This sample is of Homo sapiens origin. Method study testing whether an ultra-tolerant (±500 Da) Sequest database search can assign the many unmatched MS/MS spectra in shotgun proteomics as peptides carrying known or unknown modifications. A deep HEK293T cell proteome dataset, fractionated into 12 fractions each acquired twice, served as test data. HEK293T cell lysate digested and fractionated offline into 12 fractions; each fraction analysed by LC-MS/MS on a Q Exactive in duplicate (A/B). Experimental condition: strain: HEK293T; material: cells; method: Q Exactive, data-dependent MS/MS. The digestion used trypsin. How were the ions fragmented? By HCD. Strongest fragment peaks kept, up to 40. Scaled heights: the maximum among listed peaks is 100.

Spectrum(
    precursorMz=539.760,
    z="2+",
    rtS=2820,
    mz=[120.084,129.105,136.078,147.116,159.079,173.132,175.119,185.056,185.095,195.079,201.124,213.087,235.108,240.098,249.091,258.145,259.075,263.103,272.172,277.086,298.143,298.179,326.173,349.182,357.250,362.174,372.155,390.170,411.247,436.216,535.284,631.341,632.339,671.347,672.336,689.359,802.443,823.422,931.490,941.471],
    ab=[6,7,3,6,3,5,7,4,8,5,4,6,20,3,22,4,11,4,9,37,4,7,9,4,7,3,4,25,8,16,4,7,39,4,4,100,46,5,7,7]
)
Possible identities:
1) M(+15.99)EIGPVSSSR (0.90)
Modifications: oxidation on M1 | Matched intensity: 72% | Taxon: Homo sapiens | Observed mass: 1077.505 Da | Order not shown by the fragments: none
Identified fragments:
y1: 175.119
b2-CH4SO: 213.087
a2: 249.091
b2-H2O: 259.075
b2: 277.086
b3-CH4SO: 326.173
y3: 349.182
a3: 362.174
b3-H2O: 372.155
b3: 390.170
y4: 436.216
y5: 535.284
y6: 632.339
y7-H2O: 671.347
y7-NH3: 672.336
y7: 689.359
y8: 802.443
y9: 931.490